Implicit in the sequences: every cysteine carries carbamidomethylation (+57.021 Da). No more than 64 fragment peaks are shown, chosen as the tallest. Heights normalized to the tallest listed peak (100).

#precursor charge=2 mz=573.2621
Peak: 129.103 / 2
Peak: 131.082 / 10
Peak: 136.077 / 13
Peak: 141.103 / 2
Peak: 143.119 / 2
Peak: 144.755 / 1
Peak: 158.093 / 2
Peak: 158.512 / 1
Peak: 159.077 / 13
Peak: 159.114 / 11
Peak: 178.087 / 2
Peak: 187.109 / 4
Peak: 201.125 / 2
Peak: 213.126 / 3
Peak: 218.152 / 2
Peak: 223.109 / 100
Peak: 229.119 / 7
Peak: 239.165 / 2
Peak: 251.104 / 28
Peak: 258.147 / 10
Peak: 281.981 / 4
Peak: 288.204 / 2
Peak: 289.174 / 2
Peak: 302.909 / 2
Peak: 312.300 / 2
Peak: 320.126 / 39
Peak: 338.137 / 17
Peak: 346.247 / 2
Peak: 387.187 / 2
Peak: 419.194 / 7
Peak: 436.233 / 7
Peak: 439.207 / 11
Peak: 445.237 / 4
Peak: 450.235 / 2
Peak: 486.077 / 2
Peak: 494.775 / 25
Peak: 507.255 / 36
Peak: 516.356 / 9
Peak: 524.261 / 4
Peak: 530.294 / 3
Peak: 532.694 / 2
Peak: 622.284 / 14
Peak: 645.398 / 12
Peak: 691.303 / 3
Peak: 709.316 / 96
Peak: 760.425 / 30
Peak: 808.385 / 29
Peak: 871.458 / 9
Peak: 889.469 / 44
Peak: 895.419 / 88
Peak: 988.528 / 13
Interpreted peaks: y4 (450.235), y5 +G (507.255), y6 +D (622.284), y7 +S (709.316), y8 +V (808.385), y9 +S (895.419), b2 +SY (251.104), b3 +S (338.137), y1-NH3 (158.093), y7-H2O (691.303), y9-H2O++ (439.207), b3-H2O (320.126), b4-H2O (419.194), a2 (223.109), int(SV-CO) (159.114), int(SV) (187.109), imm. Y (136.077)
Candidates:
1. SYSVSDGSTSR | 0.99
Monoisotopic mass: 1144.4996 Da
Precursor error: +8.7 ppm
Share of listed intensity explained: 68%
From protein: Chromodomain-helicase-DNA-binding protein 4 (CHD4, Q14839)
Position in protein: 328-338
Species: Homo sapiens
Neutral mass: 1144.510 Da

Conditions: The sample was sourced from Homo sapiens. Dissociation method: HCD.